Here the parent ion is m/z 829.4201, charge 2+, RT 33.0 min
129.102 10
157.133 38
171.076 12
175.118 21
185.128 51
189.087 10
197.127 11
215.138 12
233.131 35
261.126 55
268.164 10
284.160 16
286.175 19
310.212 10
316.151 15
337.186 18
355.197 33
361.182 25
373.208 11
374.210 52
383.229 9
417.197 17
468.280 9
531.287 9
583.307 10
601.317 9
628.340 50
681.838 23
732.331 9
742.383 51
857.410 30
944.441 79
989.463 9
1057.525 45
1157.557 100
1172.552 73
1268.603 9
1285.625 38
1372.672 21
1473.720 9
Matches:
#1 ALTSLDLSDNPGLGER (very high)
Mods: none | Mass error: -3.8 ppm | Protein match: Monocyte differentiation antigen CD14 (CD14, P08571) | Residues: 195-210 | Neutral mass: 1656.826 Da
Explained peaks:
- y1, 175.118
- y3, 361.182
- y5, 531.287
- y6, 628.340
- y7, 742.383
- y8, 857.410
- y9, 944.441
- y10, 1057.525
- y11, 1172.552
- y12, 1285.625
- y13, 1372.672
- y14, 1473.720
- b2, 185.128
- b3, 286.175
- b4, 373.208
- b6, 601.317
- y12-NH3, 1268.603
- b3-H2O, 268.164
- b4-H2O, 355.197
- b5-H2O, 468.280
- b6-H2O, 583.307
- a2, 157.133
- int(TS-H2O), 171.076
- int(TS), 189.087
- int(LT-H2O), 197.127
- int(LT), 215.138
- int(SLD), 316.151
- int(TSLD), 417.197

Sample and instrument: Sample source (organism): Homo sapiens. Sample details: material: urine; clinical group: healthy; extract: protein fraction (ultrafiltration retentate, digested); fraction: fraction 3-5; method: LC-MS/MS, Q Exactive. Precursors were fragmented using HCD.